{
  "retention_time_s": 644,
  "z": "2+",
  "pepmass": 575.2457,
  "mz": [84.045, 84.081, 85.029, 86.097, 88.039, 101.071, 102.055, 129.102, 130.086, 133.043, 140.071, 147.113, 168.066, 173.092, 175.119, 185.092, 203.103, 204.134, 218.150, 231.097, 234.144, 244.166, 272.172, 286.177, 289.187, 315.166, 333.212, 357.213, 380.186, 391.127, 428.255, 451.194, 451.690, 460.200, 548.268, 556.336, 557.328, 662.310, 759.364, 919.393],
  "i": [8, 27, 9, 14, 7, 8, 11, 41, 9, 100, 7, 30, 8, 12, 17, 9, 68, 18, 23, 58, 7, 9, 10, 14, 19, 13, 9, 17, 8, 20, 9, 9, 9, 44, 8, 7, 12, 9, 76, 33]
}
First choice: TEC[Carbamidomethyl]PNTNEGK
How sure: secure, 99%
Modified residues: carbamidomethylation on C3 | Formula: C44H72N14O20S | Calculated monoisotopic mass: 1148.4768 Da | Error: +0.0 ppm | Bond coverage: 6 of 9 | Observed mass: 1148.477 Da
Fragment annotation: 84.05 [immonium E-18] | 84.08 [immonium K-17] | 102.06 [immonium E] | 129.10 [y1-18] | 130.09 [y1-17] | 133.04 [immonium C(cam)] | 147.11 [y1] | 203.10 [a2] | 204.13 [y2] | 231.10 [b2] | 315.17 [y3-18] | 380.19 [y7^2] | 391.13 [b3] | 451.19 [y8-18^2] | 451.69 [y8-17^2] | 460.20 [y8^2] | 548.27 [y5] | 662.31 [y6] | 759.36 [y7] | 919.39 [y8]

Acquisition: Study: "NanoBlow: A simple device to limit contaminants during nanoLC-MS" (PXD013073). Source species: Mus musculus. Sample details: material: brain tryptic digest; dose: 100 ng peptide injected. Protease for the digest: trypsin. The measurements used Q Exactive as the mass spectrometer and HCD for fragmentation.